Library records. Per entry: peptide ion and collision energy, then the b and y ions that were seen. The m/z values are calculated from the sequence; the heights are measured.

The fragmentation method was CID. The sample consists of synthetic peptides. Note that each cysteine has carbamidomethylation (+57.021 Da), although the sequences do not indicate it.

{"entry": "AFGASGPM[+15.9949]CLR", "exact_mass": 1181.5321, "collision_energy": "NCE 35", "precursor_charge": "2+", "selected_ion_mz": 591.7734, "peaks": [[175.119, 8, "y1"], [219.113, 12, "b2"], [276.134, 28, "b3"], [288.203, 7, "y2"], [347.171, 20, "b4"], [375.175, 18, "y6 2+"], [418.691, 28, "y7 2+"], [434.203, 21, "b5"], [448.234, 13, "y3"], [454.210, 10, "y8 2+"], [482.721, 43, "y9 2+"], [491.225, 22, "b6"], [556.255, 30, "y10 2+"], [595.269, 1, "y4"], [692.322, 45, "y5"], [735.313, 5, "b8"], [749.343, 82, "y6"], [836.375, 100, "y7"], [895.344, 2, "b9"], [907.412, 11, "y8"], [964.434, 36, "y9"], [1008.428, 10, "b10"]]}

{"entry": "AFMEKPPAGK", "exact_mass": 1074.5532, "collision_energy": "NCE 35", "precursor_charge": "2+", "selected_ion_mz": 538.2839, "peaks": [[204.134, 2, "y2"], [219.113, 18, "b2"], [235.142, 1, "y5 2+"], [275.171, 1, "y3"], [299.190, 1, "y6 2+"], [304.149, 1, "b5 2+"], [350.153, 7, "b3"], [352.675, 1, "b6 2+"], [363.711, 1, "y7 2+"], [372.224, 4, "y4"], [401.202, 1, "b7 2+"], [429.231, 100, "y8 2+"], [465.231, 1, "b9 2+"], [469.277, 57, "y5"], [479.196, 15, "b4"], [502.765, 32, "y9 2+"], [597.372, 36, "y6"], [607.291, 4, "b5"], [704.344, 2, "b6"], [726.414, 50, "y7"], [801.396, 1, "b7"], [857.455, 65, "y8"], [872.433, 5, "b8"], [929.455, 3, "b9"], [1004.523, 1, "y9"]]}

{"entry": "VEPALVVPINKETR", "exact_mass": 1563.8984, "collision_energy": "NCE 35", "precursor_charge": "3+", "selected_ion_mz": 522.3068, "peaks": [[175.119, 1, "y1"], [203.108, 1, "y3 2+"], [229.118, 17, "b2"], [267.156, 1, "y4 2+"], [276.167, 1, "y2"], [324.177, 1, "y5 2+"], [326.171, 1, "b3"], [380.719, 1, "y6 2+"], [397.208, 1, "b4"], [405.209, 1, "y3"], [429.246, 3, "y7 2+"], [478.780, 3, "y8 2+"], [510.292, 7, "b5"], [528.314, 2, "y9 2+"], [533.304, 1, "y4"], [580.856, 1, "b11 2+"], [584.856, 7, "y10 2+"], [609.361, 1, "b6"], [620.375, 2, "y11 2+"], [645.377, 1, "b12 2+"], [647.347, 1, "y5"], [668.901, 100, "y12 2+"], [695.901, 1, "b13 2+"], [708.429, 1, "b7"], [733.422, 2, "y13 2+"], [805.482, 1, "b8"], [857.484, 1, "y7"], [918.566, 1, "b9"], [956.552, 1, "y8"], [1032.609, 1, "b10"]]}